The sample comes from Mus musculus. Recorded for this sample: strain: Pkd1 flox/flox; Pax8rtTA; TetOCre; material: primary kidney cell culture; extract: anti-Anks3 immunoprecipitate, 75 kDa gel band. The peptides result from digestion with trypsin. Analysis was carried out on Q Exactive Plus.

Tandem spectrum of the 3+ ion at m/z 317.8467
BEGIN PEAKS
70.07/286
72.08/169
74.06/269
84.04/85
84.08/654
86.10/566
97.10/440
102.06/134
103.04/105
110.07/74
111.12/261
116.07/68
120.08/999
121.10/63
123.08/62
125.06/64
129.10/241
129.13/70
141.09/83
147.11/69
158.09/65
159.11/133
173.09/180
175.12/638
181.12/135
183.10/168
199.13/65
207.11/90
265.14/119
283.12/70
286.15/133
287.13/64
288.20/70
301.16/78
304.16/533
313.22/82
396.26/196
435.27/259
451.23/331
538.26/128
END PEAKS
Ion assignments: 175.12: y1 | 304.16: y2 | 451.23: y3 | 538.26: y4 | 313.22: b3 | 158.09: y1-NH3 | 286.15: y2-H2O | 287.13: y2-NH3 | 396.26: b4-H2O | 74.06: immonium T | 84.04: immonium E-H2O | 84.08: immonium K-NH3 | 86.10: immonium L/I | 102.06: immonium E | 120.08: immonium F
Top hit: KALTSFER
Conf.: near certain, 99%
Calculated mass: 950.5185 Da
Bond coverage: 5 of 7
Protein match: Trifunctional enzyme subunit alpha, mitochondrial (Hadha, Q8BMS1)
Position in protein: 415-422
Taxon: Mus musculus